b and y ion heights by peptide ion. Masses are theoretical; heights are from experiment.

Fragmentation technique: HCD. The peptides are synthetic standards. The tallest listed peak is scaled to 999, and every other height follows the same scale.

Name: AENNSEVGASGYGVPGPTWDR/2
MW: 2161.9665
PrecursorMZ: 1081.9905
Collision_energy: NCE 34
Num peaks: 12
175.119 165 y1
201.087 47 b2
731.347 60 y6
828.400 999 y7
984.490 141 y9
1204.575 103 y11
1291.607 232 y12
1362.644 60 y13
1419.665 371 y14
1518.734 125 y15
1647.776 51 y16
1734.808 63 y17

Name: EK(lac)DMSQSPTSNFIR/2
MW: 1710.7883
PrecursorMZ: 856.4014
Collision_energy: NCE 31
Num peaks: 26
175.119 343 y1
288.203 115 y2
330.166 234 b2
417.727 25 y7 2+
435.271 175 y3
445.193 380 b3
461.243 7 y8 2+
488.208 10 b8 2+
549.314 114 y4
568.788 9 y10 2+
576.233 78 b4
582.248 30 b10 2+
636.346 128 y5
639.269 3 b11 2+
663.265 70 b5
737.394 52 y6
769.346 7 b13 2+
791.324 9 b6
791.880 17 y13 2+
834.447 999 y7
878.356 19 b7
921.479 754 y8
1049.537 368 y9
1136.569 531 y10
1267.610 198 y11
1382.637 355 y12

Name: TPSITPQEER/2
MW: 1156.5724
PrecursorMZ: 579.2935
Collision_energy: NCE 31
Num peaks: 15
175.119 999 y1
199.108 435 b2
304.162 264 y2
329.661 179 y5 2+
380.185 617 y6 2+
399.224 210 b4
500.271 132 b5
528.770 501 y9 2+
597.324 10 b6
658.315 976 y5
725.383 4 b7
759.363 724 y6
872.447 217 y7
959.479 680 y8
1056.532 20 y9

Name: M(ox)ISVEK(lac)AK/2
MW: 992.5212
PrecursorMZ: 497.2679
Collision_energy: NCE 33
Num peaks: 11
147.113 105 y1
218.150 106 y2
261.127 137 b2
348.159 57 b3
418.266 222 y3
447.227 9 b4
547.309 248 y4
646.377 168 y5
733.409 999 y6
776.386 7 b6
846.493 95 y7

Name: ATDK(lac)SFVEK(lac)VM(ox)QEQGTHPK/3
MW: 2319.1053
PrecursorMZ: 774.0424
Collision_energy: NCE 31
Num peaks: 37
147.113 582 y1
173.092 630 b2
191.116 30 y3 2+
244.166 999 y2
288.119 97 b3
334.180 187 y6 2+
381.224 99 y3
475.727 56 b8 2+
482.272 237 y4
488.235 345 b4
536.248 219 y9 2+
539.294 331 y5
575.267 55 b5
575.785 127 b9 2+
585.782 180 y10 2+
667.352 387 y6
685.840 118 y11 2+
722.336 906 b6
796.395 331 y7
799.896 37 y13 2+
821.404 230 b7
827.387 20 b13 2+
873.430 397 y14 2+
916.946 435 y15 2+
924.453 321 y8
950.447 17 b8
970.451 48 b16 2+
1017.004 215 y16 2+
1071.489 493 y9
1074.518 331 y17 2+
1150.563 76 b9
1170.557 580 y10
1249.631 21 b10
1370.673 347 y11
1499.716 108 y12
1598.784 33 y13
1832.885 70 y15

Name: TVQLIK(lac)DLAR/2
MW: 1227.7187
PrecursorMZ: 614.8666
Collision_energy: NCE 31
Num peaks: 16
175.119 540 y1
201.123 999 b2
246.156 83 y2
329.182 335 b3
337.695 23 y5 2+
394.237 92 y6 2+
442.266 126 b4
474.267 239 y4
514.809 21 y8 2+
555.350 21 b5
674.383 399 y5
787.467 360 y6
870.493 20 b7
900.551 364 y7
1028.610 333 y8
1054.614 3 b9

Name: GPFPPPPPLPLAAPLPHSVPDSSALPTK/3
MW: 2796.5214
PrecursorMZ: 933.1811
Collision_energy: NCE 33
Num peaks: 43
147.113 172 y1
155.081 436 b2
248.160 79 y2
302.150 200 b3
345.213 999 y3
399.203 176 b4
458.297 141 y4
496.255 143 b5
529.334 42 y5
593.308 56 b6
616.366 18 y6
619.822 75 y12 2+
668.349 339 y13 2+
690.361 23 b7
703.398 198 y7
773.417 83 y15 2+
808.936 46 y16 2+
818.425 31 y8
844.454 18 y17 2+
848.982 26 b17 2+
892.498 16 b18 2+
900.498 57 b9
915.478 889 y9
949.523 163 y19 2+
1006.065 32 y20 2+
1014.547 190 y10
1054.591 132 y21 2+
1101.579 321 y11
1103.118 506 y22 2+
1151.644 510 y23 2+
1181.672 12 b12
1200.170 475 y24 2+
1238.638 122 y12
1248.697 70 y25 2+
1252.709 62 b13
1335.690 382 y13
1448.774 21 y14
1462.846 23 b15
1545.827 169 y15
1616.864 56 y16
1687.901 20 y17
1696.957 26 b17
1898.038 62 y19